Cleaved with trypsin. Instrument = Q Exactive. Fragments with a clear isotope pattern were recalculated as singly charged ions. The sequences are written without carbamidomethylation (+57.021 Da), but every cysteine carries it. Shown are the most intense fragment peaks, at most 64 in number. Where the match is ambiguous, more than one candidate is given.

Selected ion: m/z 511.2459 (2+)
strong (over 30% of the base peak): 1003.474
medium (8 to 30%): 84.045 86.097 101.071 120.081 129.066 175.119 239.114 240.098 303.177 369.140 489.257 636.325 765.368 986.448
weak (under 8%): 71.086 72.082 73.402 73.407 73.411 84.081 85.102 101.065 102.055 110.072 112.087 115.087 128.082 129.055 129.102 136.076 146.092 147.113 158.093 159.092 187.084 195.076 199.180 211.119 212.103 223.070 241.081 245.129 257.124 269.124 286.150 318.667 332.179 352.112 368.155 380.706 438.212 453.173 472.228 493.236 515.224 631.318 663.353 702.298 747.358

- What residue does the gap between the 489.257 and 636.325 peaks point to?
  The gap amounts to 147.068; the matching residue is phenylalanine (F) at residue mass 147.068.

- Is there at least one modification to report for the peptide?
  Modifications to report: none.

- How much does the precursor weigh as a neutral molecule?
  1020.477 Da, the result of (m/z minus 1.00728) times 2.

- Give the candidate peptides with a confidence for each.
  QQEFWQR 99%

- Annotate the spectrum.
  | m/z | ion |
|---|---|
| 175.119 | y1 |
| 303.177 | y2 |
| 489.257 | y3 |
| 636.325 | y4 |
| 318.667 | y4^2 |
| 765.368 | y5 |
| 257.124 | b2 |
| 158.093 | y1-17 |
| 286.150 | y2-17 |
| 472.228 | y3-17 |
| 747.358 | y5-18 |
| 438.212 | y6-18^2 |
| 239.114 | b2-18 |
| 240.098 | b2-17 |
| 368.155 | b3-18 |
| 369.140 | b3-17 |
| 515.224 | b4-18 |
| 101.071 | a1 |
| 84.045 | imm. E-18 |
| 102.055 | imm. E |
| 112.087 | imm. R-17 |
| 120.081 | imm. F |
| 159.092 | imm. W |

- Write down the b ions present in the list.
  b2.